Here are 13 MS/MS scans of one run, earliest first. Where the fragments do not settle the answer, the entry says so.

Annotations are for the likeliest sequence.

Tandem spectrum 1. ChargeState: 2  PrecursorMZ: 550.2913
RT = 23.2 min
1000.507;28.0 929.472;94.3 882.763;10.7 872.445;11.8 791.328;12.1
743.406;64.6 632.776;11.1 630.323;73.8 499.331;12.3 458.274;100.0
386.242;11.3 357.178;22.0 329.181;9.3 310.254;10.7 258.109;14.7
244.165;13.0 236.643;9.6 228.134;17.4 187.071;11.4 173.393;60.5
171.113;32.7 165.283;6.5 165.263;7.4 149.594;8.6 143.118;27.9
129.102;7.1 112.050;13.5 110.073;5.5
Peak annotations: {"458.27": "y(4)", "630.32": "y(6)", "743.41": "y(7)", "872.45": "y(8)", "929.47": "y(9)", "1000.51": "y(10)", "171.11": "b(2)", "228.13": "b(3)", "357.18": "b(4)", "143.12": "a(2)", "329.18": "a(4)", "187.07": "internal GQ[+0.9840]", "258.11": "internal AGQ[+0.9840]"}
Sequences that fit: {"VAGQ[+0.9840]IGDPSVR": "99%"}
Share of listed intensity explained: 72% | Taxon: Ferrimicrobium acidiphilum

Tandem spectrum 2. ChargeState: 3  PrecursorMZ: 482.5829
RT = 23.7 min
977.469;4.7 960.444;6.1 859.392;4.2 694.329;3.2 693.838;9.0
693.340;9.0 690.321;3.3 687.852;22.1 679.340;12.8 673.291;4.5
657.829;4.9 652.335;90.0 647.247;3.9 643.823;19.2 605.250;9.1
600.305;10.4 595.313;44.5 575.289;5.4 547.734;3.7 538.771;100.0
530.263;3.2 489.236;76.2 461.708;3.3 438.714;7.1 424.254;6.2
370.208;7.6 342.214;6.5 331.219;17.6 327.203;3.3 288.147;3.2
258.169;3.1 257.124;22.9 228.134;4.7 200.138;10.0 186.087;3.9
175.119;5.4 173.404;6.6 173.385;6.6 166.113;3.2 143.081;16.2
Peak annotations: {"175.12": "y(1)", "331.22": "y(2)", "166.11": "y(2)²⁺", "575.29": "y(4)", "288.15": "y(4)²⁺", "690.32": "y(5)", "438.71": "y(7)²⁺", "977.47": "y(8)", "489.24": "y(8)²⁺", "538.77": "y(9)²⁺", "595.31": "y(10)²⁺", "652.34": "y(11)²⁺", "687.85": "y(12)²⁺", "143.08": "b(2)", "257.12": "b(3)", "370.21": "b(4)", "673.29": "y(5)-NH3", "859.39": "y(7)-NH3", "960.44": "y(8)-NH3", "530.26": "y(9)-NH3²⁺", "643.82": "y(11)-NH3²⁺", "679.34": "y(12)-NH3²⁺", "342.21": "a(4)", "186.09": "internal AN", "200.14": "internal NL-CO", "228.13": "internal NL", "327.20": "internal NLV"}
Sequences that fit: {"AANLVTSVDEDRR": "99%"}
Share of listed intensity explained: 87% | Taxon: Ferrimicrobium acidiphilum

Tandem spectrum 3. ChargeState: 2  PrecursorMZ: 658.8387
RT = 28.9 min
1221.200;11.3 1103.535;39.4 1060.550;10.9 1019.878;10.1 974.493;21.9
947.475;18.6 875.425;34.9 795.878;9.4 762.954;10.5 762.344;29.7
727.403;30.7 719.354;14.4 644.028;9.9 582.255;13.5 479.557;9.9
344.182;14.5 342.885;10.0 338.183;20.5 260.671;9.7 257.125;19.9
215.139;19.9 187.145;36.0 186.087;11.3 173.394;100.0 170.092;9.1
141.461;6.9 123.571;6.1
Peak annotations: {"719.35": "y(6)", "947.48": "y(8)", "1060.55": "y(9)", "186.09": "b(2)", "257.13": "b(3)"}
Sequences that fit: {"ANALEVINTDEK": "85%"}
Share of listed intensity explained: 14% | Taxon: Ferrimicrobium acidiphilum

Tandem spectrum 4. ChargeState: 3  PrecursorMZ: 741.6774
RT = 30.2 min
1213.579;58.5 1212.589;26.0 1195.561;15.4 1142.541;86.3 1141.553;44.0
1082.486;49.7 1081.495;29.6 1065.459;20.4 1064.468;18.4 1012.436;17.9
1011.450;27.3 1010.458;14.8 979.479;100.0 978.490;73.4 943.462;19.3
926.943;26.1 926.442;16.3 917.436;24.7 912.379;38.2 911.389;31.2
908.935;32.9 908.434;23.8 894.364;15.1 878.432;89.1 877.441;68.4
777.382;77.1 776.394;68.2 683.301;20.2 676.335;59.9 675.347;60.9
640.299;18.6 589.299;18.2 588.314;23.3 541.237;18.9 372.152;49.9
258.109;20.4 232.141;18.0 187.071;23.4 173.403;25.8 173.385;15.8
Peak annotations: {"232.14": "y(2)", "588.31": "y(5)", "675.35": "y(6)", "776.39": "y(7)", "877.44": "y(8)", "978.49": "y(9)", "1141.55": "y(10)", "1212.59": "y(11)", "926.44": "y(17)²⁺", "187.07": "b(2)", "258.11": "b(3)", "372.15": "b(4)", "683.30": "b(7)", "912.38": "b(9)", "1011.45": "b(10)", "1082.49": "b(11)", "1195.56": "y(11)-NH3", "917.44": "y(17)-H2O²⁺", "1010.46": "y(19)-NH3²⁺", "894.36": "b(9)-H2O", "1064.47": "b(11)-H2O", "1065.46": "b(11)-NH3", "640.30": "internal PDVNN[+0.9840]V", "926.94": "y(17)²⁺ iso1"}
Sequences that fit: {"ADANPDVNN[+0.9840]VAYTTTSNQ[+0.9840]LGR": "20%", "ADANPDVNN[+0.9840]VAYTTTSN[+0.9840]QLGR": "15%", "ADANPDVN[+0.9840]NVAYTTTSNQ[+0.9840]LGR": "10%", "ADANPDVN[+0.9840]NVAYTTTSN[+0.9840]QLGR": "10%"}

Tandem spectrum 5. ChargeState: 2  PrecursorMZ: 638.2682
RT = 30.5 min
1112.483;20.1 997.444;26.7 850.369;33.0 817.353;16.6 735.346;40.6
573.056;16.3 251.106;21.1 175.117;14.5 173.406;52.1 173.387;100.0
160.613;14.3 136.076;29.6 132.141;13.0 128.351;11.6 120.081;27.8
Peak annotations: {"175.12": "y(1)", "735.35": "y(6)", "850.37": "y(7)", "997.44": "y(8)", "1112.48": "y(9)", "251.11": "a(2)", "120.08": "imm(F)", "136.08": "imm(Y)"}
Sequences that fit: {"YDFDGYNPQ[+0.9840]R": "75%", "YDFDGYN[+0.9840]PQR": "20%"}
Taxon: Ferrimicrobium acidiphilum

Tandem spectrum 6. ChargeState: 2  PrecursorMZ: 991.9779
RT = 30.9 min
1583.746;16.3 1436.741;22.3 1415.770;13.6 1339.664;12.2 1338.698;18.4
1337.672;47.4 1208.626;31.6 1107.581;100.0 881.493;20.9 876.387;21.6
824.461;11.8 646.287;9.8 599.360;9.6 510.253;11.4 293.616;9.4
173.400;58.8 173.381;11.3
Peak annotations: {"599.36": "y(5)", "824.46": "y(7)", "881.49": "y(8)", "1107.58": "y(10)", "1208.63": "y(11)", "1337.67": "y(12)", "1436.74": "y(13)", "646.29": "b(7)", "876.39": "b(9)"}
Sequences that fit: {"DGGAVM[+15.9949]VETPEGPQPVEVR": "90%"}
Share of listed intensity explained: 64% | Taxon: Ferrimicrobium acidiphilum

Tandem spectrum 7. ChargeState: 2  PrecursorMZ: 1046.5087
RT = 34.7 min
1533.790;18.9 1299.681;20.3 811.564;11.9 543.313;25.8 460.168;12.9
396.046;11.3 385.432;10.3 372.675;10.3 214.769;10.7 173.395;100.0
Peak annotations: {"543.31": "y(5)", "1299.68": "y(13)", "1533.79": "y(15)", "460.17": "b(4)"}
Sequences that fit: {"NTEDVYAGLEVAEGTPEVAK": "60%"}

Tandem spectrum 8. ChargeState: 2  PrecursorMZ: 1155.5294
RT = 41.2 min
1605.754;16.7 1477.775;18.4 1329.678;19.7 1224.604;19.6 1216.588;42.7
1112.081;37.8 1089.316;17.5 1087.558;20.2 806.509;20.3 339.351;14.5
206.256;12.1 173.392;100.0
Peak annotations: {"1087.56": "y(10)", "1216.59": "y(11)", "1329.68": "y(12)", "1605.75": "y(14)"}
Sequences that fit: {"QAGFDDAEFIEAQ[+0.9840]DGVEALQR": "30%", "QAGFDDAEFIEAQDGVEALQ[+0.9840]R": "25%"}

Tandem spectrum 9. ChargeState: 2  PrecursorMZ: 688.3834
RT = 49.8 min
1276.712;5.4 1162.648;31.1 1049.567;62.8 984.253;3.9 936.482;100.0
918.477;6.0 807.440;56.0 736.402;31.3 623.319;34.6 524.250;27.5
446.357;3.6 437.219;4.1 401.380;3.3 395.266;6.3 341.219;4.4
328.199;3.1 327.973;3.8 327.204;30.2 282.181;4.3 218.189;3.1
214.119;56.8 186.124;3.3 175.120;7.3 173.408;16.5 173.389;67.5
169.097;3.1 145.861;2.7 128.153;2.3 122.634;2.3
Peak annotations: {"175.12": "y(1)", "437.22": "y(3)", "524.25": "y(4)", "623.32": "y(5)", "736.40": "y(6)", "807.44": "y(7)", "936.48": "y(8)", "1049.57": "y(9)", "1162.65": "y(10)", "214.12": "b(2)", "327.20": "b(3)", "918.48": "y(8)-H2O", "186.12": "a(2)", "341.22": "internal NLL"}
Sequences that fit: {"VNLLQ[+0.9840]ALVSFDR": "99%"}
Share of listed intensity explained: 78% | Taxon: Ferrimicrobium acidiphilum

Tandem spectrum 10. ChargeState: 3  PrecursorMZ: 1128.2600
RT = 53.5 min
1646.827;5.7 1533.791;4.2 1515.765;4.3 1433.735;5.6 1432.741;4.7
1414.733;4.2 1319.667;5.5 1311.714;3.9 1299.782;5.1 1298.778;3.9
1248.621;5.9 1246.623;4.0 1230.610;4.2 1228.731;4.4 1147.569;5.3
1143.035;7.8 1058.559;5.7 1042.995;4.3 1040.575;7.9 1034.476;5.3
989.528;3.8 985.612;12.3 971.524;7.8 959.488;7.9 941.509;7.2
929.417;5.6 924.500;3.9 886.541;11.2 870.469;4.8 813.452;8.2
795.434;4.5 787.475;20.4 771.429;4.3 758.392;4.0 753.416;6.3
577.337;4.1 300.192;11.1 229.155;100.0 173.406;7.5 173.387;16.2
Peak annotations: {"577.34": "y(5)", "787.48": "y(7)", "886.54": "y(8)", "985.61": "y(9)", "1298.78": "y(12)", "229.16": "y(2)-NH3", "1299.78": "y(12) iso1"}
Sequences that fit: {"YTFEQGANESTHVTYELLAELVVPLPSFVK at M+1": "55%"}

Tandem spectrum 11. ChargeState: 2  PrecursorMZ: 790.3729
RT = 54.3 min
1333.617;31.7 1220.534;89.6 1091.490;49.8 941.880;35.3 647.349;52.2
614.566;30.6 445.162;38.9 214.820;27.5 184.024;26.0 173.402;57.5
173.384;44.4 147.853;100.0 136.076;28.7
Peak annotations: {"647.35": "b(6)", "1091.49": "b(10)", "1220.53": "b(11)", "1333.62": "b(12)", "136.08": "imm(Y)"}
Sequences that fit: {"GAYELLEDAEEILD": "70%"}

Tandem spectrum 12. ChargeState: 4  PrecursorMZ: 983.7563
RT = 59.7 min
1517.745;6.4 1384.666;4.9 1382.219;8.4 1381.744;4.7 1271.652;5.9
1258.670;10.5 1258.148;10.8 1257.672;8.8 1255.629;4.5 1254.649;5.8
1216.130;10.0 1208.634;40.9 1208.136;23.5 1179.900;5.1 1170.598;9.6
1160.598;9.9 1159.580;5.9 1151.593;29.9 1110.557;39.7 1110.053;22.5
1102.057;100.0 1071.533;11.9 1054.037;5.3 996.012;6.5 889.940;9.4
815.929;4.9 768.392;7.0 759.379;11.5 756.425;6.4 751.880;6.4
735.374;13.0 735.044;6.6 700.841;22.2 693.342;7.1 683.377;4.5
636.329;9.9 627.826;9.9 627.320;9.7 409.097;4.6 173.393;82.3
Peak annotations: {"889.94": "y(16)²⁺", "996.01": "y(18)²⁺", "1102.06": "y(20)²⁺", "735.04": "y(20)³⁺", "1151.59": "y(21)²⁺", "1208.14": "y(22)²⁺", "1257.67": "y(23)²⁺", "756.43": "b(8)", "1071.53": "b(11)", "1170.60": "b(12)", "1271.65": "b(13)", "1517.75": "b(15)", "759.38": "y(13)-H2O²⁺", "735.37": "y(20)³⁺ iso1", "1208.63": "y(22)²⁺ iso1"}
Sequences that fit: {"TGINGLSIADEVTM[+15.9949]VIVPDLVTAATRPDGTIDLAMW[+31.9898]K": "25%", "TGINGLSIADEVTM[+15.9949]VIVPDLVTAATRPDGTIDLAM[+31.9898]WK": "15%"}

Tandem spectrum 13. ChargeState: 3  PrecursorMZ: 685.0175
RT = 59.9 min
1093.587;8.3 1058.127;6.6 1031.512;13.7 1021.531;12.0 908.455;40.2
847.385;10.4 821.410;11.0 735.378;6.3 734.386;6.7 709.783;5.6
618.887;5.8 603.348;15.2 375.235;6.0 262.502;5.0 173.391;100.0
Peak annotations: {"375.24": "y(3)", "603.35": "y(5)", "734.39": "y(6)", "821.41": "y(7)", "908.46": "y(8)", "1021.53": "y(9)", "847.39": "b(8)", "1031.51": "b(10)"}
Sequences that fit: {"EAEFAALDLAISSMIDSLR at M+1": "90%"}
Share of listed intensity explained: 46% | Taxon: Ferrimicrobium acidiphilum

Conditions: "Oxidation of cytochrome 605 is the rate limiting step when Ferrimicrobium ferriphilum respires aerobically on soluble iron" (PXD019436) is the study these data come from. The biological source of the sample is Ferrimicrobium acidiphilum DSM 19497. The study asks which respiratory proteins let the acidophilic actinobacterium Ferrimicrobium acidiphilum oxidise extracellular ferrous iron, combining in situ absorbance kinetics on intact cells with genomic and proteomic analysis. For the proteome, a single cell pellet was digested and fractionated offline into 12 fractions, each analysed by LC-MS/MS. Experimental condition: run type: fraction series; strain: DSM 19497; material: cells; fraction: basic reverse phase fraction 04. Digested with trypsin. The fragmentation method was HCD, and the measurements were made on Orbitrap Fusion.